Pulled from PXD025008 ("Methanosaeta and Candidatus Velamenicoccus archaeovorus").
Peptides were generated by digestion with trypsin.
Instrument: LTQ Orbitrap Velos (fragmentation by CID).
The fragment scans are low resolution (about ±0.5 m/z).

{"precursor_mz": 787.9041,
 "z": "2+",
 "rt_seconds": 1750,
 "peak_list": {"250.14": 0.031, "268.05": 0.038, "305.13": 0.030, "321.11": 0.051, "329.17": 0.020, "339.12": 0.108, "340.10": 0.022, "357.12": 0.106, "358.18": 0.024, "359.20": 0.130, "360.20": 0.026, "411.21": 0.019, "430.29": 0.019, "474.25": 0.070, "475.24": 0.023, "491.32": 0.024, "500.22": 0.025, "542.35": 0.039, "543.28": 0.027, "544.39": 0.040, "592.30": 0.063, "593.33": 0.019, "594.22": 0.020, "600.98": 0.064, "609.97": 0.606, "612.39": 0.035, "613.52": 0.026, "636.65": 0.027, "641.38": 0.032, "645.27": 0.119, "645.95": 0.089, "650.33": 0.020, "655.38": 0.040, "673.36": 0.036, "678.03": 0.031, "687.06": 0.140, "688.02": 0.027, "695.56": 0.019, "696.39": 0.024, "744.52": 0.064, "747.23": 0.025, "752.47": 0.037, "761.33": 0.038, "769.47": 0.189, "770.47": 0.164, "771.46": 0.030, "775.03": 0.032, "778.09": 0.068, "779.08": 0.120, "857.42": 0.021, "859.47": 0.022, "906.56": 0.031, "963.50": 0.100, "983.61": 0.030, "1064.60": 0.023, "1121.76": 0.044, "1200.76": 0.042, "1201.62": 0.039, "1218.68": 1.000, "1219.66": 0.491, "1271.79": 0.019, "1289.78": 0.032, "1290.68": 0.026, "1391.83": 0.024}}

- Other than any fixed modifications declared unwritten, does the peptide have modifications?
  None.

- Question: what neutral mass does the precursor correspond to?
  1573.794 Da; that is (m/z − 1.00728) times 2.

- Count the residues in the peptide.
  The peptide has 17 residues.

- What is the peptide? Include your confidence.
  SPTAPGTGNSITSVTGK
ID confidence: 0.99

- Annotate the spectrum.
  305.13: y3, 491.32: y5, 592.30: y6, 906.56: y9, 963.50: y10, 1064.60: y11, 1218.68: y13, 609.97: y13(2+), 1289.78: y14, 645.27: y14(2+), 744.52: y16(2+), 357.12: b4, 612.39: b7, 983.61: b11, 474.25: y5-NH3, 687.06: y15-H2O(2+), 268.05: b3-H2O, 339.12: b4-H2O, 594.22: b7-H2O, 329.17: a4, 641.38: a8, 779.08: prec-H2O(2+), 358.18: b4 13C, 475.24: y5-NH3 13C, 593.33: y6 13C, 1219.66: y13 13C, 1290.68: y14 13C

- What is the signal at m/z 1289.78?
  The peak at m/z 1289.78 is the ion y14, which here means the last 14 residues (APGTGNSITSVTGK), charge 1+.

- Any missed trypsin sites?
  Zero.